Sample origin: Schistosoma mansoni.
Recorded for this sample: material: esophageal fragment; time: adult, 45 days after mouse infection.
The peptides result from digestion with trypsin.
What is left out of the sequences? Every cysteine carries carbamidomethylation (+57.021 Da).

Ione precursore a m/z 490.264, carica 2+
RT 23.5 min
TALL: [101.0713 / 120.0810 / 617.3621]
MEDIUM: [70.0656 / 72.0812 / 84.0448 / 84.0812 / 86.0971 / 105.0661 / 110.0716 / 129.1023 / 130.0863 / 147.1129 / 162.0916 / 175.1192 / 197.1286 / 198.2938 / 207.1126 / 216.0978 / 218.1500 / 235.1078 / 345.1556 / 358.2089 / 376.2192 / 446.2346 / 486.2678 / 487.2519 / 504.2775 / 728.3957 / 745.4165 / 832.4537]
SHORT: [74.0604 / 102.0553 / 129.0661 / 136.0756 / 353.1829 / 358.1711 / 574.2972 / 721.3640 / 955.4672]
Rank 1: FSQIQGTAK (very high)
Explained intensity: 83% | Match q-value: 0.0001 | Source protein: Laminin subunit alpha-1 (A0A5K4FDV5) | Species: Schistosoma mansoni | Measured neutral mass: 978.513 Da
Annotation: 74.0604 [immonium T] | 84.0448 [immonium Q-NH3] | 84.0812 [immonium K-NH3] | 86.0971 [immonium L/I] | 101.0713 [immonium Q] | 120.0810 [immonium F] | 129.1023 [y1-H2O] | 130.0863 [y1-NH3] | 147.1129 [y1] | 207.1126 [a2] | 216.0978 [int. SQ] | 218.1500 [y2] | 235.1078 [b2] | 345.1556 [b3-H2O] | 358.1711 [int. QGTA] | 358.2089 [y4-H2O] | 376.2192 [y4] | 486.2678 [y5-H2O] | 487.2519 [y5-NH3] | 504.2775 [y5] | 617.3621 [y6] | 728.3957 [y7-NH3] | 745.4165 [y7] | 832.4537 [y8]